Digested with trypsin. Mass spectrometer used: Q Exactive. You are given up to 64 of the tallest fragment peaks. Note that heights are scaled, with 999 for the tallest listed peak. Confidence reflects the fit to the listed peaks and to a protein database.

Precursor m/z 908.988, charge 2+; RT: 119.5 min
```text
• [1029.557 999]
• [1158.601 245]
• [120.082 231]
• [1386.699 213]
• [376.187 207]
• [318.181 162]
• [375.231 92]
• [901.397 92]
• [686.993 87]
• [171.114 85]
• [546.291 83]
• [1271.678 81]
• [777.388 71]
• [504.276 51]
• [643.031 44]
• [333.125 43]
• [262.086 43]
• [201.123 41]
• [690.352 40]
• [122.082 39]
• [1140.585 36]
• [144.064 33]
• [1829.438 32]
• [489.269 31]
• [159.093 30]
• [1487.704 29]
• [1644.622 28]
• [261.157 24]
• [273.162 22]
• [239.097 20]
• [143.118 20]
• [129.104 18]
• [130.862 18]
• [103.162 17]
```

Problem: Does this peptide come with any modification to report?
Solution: No modification to report.

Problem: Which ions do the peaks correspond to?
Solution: {"375.231": "y3 +VRT", "504.276": "y4 +E", "1029.557": "y9", "1158.601": "y10 +E", "1271.678": "y11 +L", "1386.699": "y12 +D", "171.114": "b2 +AV", "318.181": "b3 +F", "546.291": "b5 +LD", "1140.585": "y10-H2O", "143.118": "a2", "201.123": "int TV", "261.157": "int FL", "376.187": "int FLD", "489.269": "int FLDL", "120.082": "imm F"}

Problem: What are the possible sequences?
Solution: AVFLDLEPTVIDEVRT, firm, 99%